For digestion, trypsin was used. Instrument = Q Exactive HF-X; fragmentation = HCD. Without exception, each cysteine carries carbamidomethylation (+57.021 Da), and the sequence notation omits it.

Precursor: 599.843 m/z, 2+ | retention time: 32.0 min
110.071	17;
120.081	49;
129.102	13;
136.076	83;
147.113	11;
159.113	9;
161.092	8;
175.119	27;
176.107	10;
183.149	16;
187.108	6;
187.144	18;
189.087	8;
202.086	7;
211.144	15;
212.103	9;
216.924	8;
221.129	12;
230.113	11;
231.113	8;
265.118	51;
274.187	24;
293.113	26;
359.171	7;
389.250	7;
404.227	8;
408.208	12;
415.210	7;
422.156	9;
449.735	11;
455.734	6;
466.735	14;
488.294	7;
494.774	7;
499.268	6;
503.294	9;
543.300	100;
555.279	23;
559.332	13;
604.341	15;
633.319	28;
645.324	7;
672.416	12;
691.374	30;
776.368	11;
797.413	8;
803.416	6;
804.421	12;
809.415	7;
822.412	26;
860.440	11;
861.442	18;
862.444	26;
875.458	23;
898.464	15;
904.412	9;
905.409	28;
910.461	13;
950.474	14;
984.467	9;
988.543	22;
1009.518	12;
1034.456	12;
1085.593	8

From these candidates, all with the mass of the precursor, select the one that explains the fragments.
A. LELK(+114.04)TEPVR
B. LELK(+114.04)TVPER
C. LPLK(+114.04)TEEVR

Answer: C

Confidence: 99%
Fragment ions:
- 175.119: y1
- 183.149: a2
- 211.144: b2
- 274.187: y2
- 494.774: y7^2
- 543.300: y8^2
- 633.319: y5
- 875.458: y6
- 988.543: y7
- 1085.593: y8